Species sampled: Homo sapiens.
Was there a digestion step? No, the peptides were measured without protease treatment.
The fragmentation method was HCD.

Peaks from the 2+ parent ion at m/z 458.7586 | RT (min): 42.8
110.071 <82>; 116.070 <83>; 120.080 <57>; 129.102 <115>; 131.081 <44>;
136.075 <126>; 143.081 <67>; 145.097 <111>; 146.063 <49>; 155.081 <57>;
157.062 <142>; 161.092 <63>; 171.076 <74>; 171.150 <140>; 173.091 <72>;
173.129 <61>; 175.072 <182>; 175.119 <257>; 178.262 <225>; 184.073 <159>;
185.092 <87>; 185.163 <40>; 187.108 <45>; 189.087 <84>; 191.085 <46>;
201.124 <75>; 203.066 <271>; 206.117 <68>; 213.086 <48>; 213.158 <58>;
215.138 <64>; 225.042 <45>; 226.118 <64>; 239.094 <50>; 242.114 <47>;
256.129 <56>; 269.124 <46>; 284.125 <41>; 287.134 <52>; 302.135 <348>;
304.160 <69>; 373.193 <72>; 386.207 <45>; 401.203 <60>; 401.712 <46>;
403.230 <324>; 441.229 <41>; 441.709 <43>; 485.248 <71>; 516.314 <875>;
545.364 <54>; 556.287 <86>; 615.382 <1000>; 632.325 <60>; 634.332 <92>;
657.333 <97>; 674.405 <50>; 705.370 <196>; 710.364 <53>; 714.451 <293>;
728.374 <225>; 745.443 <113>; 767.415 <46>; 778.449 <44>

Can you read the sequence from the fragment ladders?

Precursor at m/z 458.7586 and 2+, hence neutral mass 915.503 Da.

With water plus a proton (19.018) as the starting point, the y ladder from the C-terminus reads:
y1 175.119: +156.101 = R
y2 304.160: +129.041 = E
y3 403.230: +99.070 = V
y4 516.314: +113.084 = L/I
y5 615.382: +99.068 = V
y6 714.451: +99.069 = V
Gap from the last y ion to MH+: 202.06 = maybe A + M, or C + V, or D + S; order not shown

Reading the b ions from the N-terminus, with a proton (1.007) as the start:
b2 203.066: +202.059 = maybe A + M, or C + V, or D + S; order not shown
b3 302.135: +99.069 = V
b4 401.203: +99.068 = V

Sequence with mass gaps: (202.059 Da)VVLVER. Each L may be isoleucine.

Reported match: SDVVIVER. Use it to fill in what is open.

SD weighs 202.059, for the gap of 202.059.
The peptide's calculated mass is 915.503 Da.

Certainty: 0.99
Matched peaks: 175.072 (a2) | 175.119 (y1) | 185.163 (VI-CO internal) | 203.066 (b2) | 213.158 (VI internal) | 284.125 (b3-H2O) | 287.134 (y2-NH3) | 302.135 (b3) | 304.160 (y2) | 386.207 (y3-NH3) | 401.203 (b4) | 403.230 (y3) | 516.314 (y4) | 615.382 (y5) | 714.451 (y6)